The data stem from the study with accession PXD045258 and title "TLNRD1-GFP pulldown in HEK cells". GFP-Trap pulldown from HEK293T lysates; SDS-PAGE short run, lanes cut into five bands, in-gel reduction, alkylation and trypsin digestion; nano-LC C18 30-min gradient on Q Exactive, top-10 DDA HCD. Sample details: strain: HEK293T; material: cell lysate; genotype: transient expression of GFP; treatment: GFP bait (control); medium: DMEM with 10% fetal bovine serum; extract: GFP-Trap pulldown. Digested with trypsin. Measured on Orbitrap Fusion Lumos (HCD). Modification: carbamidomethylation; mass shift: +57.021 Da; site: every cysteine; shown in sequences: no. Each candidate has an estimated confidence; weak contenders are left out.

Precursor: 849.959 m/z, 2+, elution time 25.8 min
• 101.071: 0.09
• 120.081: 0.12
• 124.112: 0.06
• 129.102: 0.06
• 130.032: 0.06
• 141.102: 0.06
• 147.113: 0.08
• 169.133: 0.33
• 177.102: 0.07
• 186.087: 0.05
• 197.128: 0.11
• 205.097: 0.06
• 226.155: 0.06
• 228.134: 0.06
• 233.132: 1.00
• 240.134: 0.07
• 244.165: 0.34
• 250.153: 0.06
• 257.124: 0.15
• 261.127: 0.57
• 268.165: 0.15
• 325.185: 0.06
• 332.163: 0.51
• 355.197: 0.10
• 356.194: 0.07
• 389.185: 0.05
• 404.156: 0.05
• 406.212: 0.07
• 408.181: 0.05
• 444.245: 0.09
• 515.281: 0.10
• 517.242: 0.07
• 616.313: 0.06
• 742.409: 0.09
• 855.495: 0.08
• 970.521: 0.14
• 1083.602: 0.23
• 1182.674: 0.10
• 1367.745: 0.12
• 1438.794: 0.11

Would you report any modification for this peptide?
Yes - oxidation on M1.

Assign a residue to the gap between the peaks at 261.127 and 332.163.
A difference of 71.036 is observed; it matches alanine (A), residue mass 71.037.

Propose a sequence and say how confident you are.
1) M[+15.9949]IAGQVLDINLAAEPK 0.99

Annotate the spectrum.
101.07 imm(Q)
129.10 y1-H2O
147.11 y1
186.09 int GQ
197.13 b2-CH4SO
226.16 y2-H2O
228.13 int QV
233.13 a2
244.17 y2
257.12 int AGQ
261.13 b2
268.17 b3-CH4SO
325.19 b4-CH4SO
332.16 b3
355.20 y3-H2O
356.19 int AGQV
389.19 b4
444.25 y4
515.28 y5
517.24 b5
616.31 b6
742.41 y7
855.50 y8
970.52 y9
1083.60 y10
1182.67 y11
1367.75 y13
1438.79 y14

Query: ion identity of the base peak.
The peak at m/z 233.132 is assigned to a2, which represents the first 2 residues (MI), charge 1+, minus CO.